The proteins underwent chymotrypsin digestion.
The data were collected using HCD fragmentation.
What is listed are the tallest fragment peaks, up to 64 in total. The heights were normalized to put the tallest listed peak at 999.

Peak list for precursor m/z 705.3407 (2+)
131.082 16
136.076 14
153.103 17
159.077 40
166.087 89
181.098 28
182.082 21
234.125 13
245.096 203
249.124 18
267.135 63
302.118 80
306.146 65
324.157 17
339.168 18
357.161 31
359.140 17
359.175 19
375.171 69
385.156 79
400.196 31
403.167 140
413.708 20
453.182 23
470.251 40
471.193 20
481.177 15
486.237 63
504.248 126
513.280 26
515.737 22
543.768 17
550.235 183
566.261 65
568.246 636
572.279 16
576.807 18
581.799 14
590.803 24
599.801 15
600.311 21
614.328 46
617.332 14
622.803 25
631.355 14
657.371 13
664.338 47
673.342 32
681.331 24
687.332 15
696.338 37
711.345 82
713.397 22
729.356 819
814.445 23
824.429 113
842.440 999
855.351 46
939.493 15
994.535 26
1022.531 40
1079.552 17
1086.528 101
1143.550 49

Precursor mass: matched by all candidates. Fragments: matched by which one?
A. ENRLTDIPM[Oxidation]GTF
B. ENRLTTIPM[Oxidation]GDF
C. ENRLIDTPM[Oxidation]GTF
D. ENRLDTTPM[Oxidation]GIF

A
The matched b and y ions number 18 for A, 5 for B, 15 for C and 7 for D.

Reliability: 0.99
Marked peaks:
b7	842.44
b6	729.36
y5	568.25
int(PM[Oxidation])	245.10
y5-H2O	550.24
int(PM[Oxidation]GT)	403.17
y5-CH4SO	504.25
b7-H2O	824.43
b9	1086.53
y1	166.09
b6-H2O	711.35
int(PM[Oxidation]G)	302.12
y3-H2O	306.15
y2	267.14
b10	1143.55
b5	614.33
b9-CH4SO	1022.53
int(GT)	159.08
b8 2+	470.25
precursor-H2O 2+	696.34
precursor-CH4SO 2+	673.34
b3	400.20
b4	513.28
b11 2+	622.80
y6	681.33
y4-H2O	453.18
a7	814.45
y4	471.19
y2-H2O	249.12
y3	324.16
b10-CH4SO	1079.55
b9 2+	543.77
int(GT-CO)	131.08
b10 2+	572.28
b8	939.49
y6-CH4SO	617.33